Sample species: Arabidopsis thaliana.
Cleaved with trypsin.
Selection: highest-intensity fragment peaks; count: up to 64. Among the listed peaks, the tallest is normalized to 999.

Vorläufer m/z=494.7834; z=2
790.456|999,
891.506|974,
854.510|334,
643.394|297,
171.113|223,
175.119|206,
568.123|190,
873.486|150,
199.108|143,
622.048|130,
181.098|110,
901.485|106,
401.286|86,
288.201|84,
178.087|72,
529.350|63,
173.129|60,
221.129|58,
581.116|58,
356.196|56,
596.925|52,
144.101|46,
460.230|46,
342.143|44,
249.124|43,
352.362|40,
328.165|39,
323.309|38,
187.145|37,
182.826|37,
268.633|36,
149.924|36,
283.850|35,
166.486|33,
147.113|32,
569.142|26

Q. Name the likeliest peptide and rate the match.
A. PTFNQLIR
Conf.: 99%

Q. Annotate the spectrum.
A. 171.113 a2 | 175.119 y1 | 181.098 b2-H2O | 199.108 b2 | 221.129 internal TF-CO | 249.124 internal TF | 288.201 y2 | 328.165 b3-H2O | 356.196 internal NQL | 401.286 y3 | 529.350 y4 | 643.394 y5 | 790.456 y6 | 873.486 y7-H2O | 891.506 y7

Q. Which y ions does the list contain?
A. y1, y2, y3, y4, y5, y6 and y7.